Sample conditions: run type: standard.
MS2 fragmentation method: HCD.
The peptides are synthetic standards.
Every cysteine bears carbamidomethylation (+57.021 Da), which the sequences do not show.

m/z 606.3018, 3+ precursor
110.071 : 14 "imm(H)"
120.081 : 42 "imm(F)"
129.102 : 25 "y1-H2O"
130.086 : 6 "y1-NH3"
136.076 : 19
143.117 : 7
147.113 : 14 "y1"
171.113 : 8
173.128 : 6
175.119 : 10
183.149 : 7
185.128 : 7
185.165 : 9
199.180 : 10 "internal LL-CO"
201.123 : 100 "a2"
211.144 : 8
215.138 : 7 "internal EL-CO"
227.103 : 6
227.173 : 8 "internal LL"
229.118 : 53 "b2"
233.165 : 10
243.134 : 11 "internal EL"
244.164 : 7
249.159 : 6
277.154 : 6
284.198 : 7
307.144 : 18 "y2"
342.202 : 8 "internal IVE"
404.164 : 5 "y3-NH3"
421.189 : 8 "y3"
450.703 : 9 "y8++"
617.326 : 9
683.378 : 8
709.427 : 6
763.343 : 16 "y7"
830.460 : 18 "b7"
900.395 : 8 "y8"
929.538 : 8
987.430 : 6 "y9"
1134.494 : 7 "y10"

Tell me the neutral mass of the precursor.
The m/z less the proton mass (1.00728), all multiplied by 3, is 1815.884 Da.

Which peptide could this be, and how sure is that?
DIVELLFSHGADVNCK
Posterior probability: 99%
Competing matches: none in contention